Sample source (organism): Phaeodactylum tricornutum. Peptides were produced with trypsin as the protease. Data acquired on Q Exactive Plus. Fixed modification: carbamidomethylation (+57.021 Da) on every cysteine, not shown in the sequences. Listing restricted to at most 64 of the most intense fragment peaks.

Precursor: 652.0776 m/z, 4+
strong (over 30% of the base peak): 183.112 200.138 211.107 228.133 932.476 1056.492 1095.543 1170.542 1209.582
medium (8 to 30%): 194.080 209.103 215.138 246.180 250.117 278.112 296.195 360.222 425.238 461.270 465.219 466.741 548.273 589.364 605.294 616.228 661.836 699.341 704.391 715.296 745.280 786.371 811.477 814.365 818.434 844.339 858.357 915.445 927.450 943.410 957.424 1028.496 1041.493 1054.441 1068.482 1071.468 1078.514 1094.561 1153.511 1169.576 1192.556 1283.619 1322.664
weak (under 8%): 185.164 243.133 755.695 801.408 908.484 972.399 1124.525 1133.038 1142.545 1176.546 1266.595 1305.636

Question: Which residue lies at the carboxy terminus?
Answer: Lysine, symbol K.

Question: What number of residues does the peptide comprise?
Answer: The peptide has 22 residues.

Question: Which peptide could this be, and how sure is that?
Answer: LNLEDNDRDVVINYNNDKTNVK
Estimated probability: 0.99
Close rivals: nothing close

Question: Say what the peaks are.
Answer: 200.138 a2+, 211.107 b2-NH3+, 215.138 int. LE-CO, 228.133 b2+, 243.133 int. LE, 246.180 y2+, 250.117 int. NY-CO, 278.112 int. NY, 360.222 y3+, 461.270 y4+, 466.741 y8++, 548.273 y9++, 589.364 y5+, 605.294 y10++, 661.836 y11++, 704.391 y6+, 755.695 y19+++, 801.408 y7-NH3+, 818.434 y7+, 915.445 y8-NH3+, 932.476 y8+, 1078.514 y9-NH3+, 1095.543 y9+, 1124.525 y19-NH3++, 1133.038 y19++, 1192.556 y10-NH3+, 1209.582 y10+, 1266.595 b11-NH3+, 1283.619 b11+, 1305.636 y11-NH3+, 1322.664 y11+

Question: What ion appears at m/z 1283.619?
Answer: At m/z 1283.619: b11+, corresponding to the first 11 residues (LNLEDNDRDVV), charge 1+.

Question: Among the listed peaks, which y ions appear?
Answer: y2, y3, y4, y5, y6, y7, y8, y9, y10, y11 and y19.

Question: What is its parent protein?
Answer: Uncharacterized protein (PHATRDRAFT_49286, B7GA37), residues 191 to 212.